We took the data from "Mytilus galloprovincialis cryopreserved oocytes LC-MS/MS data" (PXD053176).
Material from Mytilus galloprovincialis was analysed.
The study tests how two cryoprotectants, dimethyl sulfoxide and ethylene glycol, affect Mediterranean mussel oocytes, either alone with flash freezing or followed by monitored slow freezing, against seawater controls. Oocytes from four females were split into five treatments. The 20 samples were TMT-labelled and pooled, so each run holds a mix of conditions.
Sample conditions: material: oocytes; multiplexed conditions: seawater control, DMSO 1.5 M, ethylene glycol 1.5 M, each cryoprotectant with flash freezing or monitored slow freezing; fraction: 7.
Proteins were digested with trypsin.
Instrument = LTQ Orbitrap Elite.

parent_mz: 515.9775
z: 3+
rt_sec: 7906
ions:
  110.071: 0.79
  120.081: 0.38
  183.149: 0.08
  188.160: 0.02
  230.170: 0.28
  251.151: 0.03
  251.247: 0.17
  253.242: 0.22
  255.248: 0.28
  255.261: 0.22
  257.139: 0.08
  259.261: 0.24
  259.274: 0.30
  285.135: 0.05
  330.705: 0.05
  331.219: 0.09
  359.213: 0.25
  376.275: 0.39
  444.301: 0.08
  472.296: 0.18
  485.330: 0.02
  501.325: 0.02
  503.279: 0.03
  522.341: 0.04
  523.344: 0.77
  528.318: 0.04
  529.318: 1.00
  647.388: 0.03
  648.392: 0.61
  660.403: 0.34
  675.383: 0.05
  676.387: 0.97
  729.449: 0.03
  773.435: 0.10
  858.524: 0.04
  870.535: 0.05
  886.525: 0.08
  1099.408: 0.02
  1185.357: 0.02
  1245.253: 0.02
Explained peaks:
| m/z | ion |
|---|---|
| 376.275 | y1 |
| 523.344 | y2 |
| 660.403 | y3 |
| 330.705 | y3 2+ |
| 870.535 | y5 |
| 359.213 | b1 |
| 472.296 | b2 |
| 529.318 | b3 |
| 676.387 | b4 |
| 773.435 | b5 |
| 886.525 | b6 |
| 331.219 | a1 |
| 444.301 | a2 |
| 501.325 | a3 |
| 648.392 | a4 |
| 858.524 | a6 |
| 251.151 | IH internal |
| 257.139 | HF-CO internal |
| 285.135 | HF internal |
| 110.071 | imm(H) |
| 120.081 | imm(F) |
| 230.170 | cleaved tag |
Top hit: [TMT6plex]-EIGFPIHFK[TMT6plex], very high, 99%
PTMs: a TMT 6/10/11-plex tag on the N-terminus and a TMT 6/10/11-plex tag on K9
Error: -0.9 ppm
Cleavages seen: 8 of 8
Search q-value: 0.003
Species: Mytilus galloprovincialis
Measured neutral mass: 1544.911 Da